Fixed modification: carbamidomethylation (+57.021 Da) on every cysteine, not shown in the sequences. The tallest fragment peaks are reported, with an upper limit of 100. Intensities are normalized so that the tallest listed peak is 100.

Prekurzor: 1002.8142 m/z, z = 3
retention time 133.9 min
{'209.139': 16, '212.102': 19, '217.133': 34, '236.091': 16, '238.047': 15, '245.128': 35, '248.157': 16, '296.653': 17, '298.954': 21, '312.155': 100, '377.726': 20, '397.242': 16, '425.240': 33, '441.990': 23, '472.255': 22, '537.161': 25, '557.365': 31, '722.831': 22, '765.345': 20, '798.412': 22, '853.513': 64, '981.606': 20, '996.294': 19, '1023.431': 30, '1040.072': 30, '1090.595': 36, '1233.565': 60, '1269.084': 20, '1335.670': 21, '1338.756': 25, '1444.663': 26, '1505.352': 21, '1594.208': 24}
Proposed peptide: PFINPITGHVEEPMPNPIEEMTEEQK
Confidence: 0.60
Ion assignments: y6 = 765.345; y8 = 1023.431; y10 = 1233.565; y12 = 1444.663; y12^2+ = 722.831; b2 = 245.128; b4 = 472.255; a2 = 217.133

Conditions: Taxon: Sparus aurata. Gilthead seabream were exposed to mild and more intense levels of different stressors (overcrowding, repeated net-handling, hypoxia) in triplicate tanks, with four fish per tank sampled. Skin mucus proteomes were profiled by shotgun proteomics to find minimally invasive stress biomarkers and stress-related pathway changes. The sample: material: skin mucus; treatment: hypoxia. Digestion of the proteins employed trypsin. The peptides were measured on Q Exactive.